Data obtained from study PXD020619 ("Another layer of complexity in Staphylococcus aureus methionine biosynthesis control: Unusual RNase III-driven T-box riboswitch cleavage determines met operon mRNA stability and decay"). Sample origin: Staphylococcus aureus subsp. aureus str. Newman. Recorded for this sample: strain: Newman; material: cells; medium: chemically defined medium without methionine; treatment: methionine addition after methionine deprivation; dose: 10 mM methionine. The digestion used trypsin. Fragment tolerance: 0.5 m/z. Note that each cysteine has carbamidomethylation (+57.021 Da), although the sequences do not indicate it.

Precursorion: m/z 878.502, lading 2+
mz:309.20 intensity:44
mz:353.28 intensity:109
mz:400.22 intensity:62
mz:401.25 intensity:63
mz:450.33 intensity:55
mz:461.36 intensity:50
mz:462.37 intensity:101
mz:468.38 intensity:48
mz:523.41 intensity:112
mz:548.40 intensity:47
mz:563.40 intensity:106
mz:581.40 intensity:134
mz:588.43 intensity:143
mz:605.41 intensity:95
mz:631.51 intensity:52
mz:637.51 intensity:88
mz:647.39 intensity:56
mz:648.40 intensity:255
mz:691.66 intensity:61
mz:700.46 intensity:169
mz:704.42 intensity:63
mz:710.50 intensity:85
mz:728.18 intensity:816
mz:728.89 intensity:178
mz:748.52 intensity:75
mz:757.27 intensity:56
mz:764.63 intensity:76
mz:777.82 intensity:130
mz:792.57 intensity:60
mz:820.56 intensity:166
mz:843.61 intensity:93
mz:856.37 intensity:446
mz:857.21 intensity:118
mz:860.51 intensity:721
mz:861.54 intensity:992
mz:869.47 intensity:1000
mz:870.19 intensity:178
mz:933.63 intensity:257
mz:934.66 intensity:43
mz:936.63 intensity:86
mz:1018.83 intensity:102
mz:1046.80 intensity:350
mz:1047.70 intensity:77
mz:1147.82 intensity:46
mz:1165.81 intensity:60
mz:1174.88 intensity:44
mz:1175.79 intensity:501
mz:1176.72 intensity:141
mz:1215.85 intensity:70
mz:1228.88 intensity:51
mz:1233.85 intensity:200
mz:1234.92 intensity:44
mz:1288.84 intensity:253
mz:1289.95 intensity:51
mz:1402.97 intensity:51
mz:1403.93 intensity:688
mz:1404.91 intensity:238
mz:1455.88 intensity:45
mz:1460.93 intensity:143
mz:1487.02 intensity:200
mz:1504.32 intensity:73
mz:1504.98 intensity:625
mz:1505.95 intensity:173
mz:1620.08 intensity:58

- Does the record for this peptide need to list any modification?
  Yes. Present: a heavy SILAC label on R4 and a heavy SILAC label on K15.

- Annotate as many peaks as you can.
  353.28: y3 +TPK[+8.0142]
468.38: y4 +D
581.40: y5 +L
710.50: y6 +E
936.63: y8 +II
1233.85: y11 +PTV
700.46: y12++ +R[+10.0083]
523.41: b4
820.56: b7 +PTV
933.63: b8 +I
1046.80: b9 +I
1175.79: b10 +E
588.43: b10++
1288.84: b11 +L
1403.93: b12 +D
1504.98: b13 +T
450.33: y4-H2O
563.40: y5-H2O
1215.85: y11-H2O
691.66: y12-H2O++
704.42: b6-NH3
1487.02: b13-H2O
1147.82: a10
869.47: precursor-H2O++
934.66: b8 iso1
1047.70: b9 iso1
1176.72: b10 iso1
1234.92: y11 iso1
1289.95: b11 iso1
1404.91: b12 iso1
1505.95: b13 iso1

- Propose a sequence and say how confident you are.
  1. VQER[+10.0083]PTVIIELDTPK[+8.0142] [99%]

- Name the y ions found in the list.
  y3, y4, y5, y6, y8, y11 and y12.

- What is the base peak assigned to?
  The ion observed at m/z 869.47 is precursor-H2O++. It represents the whole peptide after loss of water.

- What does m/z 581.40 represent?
  m/z 581.40 is assigned as y5, that is, the last 5 residues (LDTPK), charge 1+.